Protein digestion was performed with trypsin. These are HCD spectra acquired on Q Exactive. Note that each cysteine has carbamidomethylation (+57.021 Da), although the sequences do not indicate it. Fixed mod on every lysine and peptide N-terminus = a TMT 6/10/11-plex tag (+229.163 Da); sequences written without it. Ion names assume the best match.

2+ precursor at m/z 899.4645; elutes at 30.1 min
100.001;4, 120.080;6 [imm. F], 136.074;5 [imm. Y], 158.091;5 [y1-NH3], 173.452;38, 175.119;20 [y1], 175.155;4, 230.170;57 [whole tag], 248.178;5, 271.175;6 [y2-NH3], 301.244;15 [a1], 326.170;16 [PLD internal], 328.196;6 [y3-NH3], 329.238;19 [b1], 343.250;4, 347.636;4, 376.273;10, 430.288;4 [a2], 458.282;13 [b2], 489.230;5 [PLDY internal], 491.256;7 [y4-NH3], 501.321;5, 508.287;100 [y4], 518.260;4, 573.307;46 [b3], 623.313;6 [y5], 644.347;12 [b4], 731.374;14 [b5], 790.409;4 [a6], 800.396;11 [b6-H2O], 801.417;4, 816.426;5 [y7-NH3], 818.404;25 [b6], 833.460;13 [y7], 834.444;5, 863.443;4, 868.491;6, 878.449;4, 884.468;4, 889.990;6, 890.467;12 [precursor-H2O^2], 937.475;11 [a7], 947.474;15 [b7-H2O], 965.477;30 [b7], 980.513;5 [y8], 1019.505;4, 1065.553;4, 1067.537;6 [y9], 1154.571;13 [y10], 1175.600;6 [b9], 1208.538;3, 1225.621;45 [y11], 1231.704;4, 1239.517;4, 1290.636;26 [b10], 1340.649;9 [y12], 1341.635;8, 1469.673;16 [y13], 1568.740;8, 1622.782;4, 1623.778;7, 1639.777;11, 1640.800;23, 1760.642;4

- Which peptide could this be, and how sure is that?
  VEDASSFPLDYGIR [firm, 99%]

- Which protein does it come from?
  4-hydroxyphenylpyruvate dioxygenase (HPD, P93836), residues 209 to 222 (shared; other genes: 3).

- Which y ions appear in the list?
  y1, y4, y5, y7, y8, y9, y10, y11, y12 and y13.

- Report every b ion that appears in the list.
  b1, b2, b3, b4, b5, b6, b7, b9 and b10.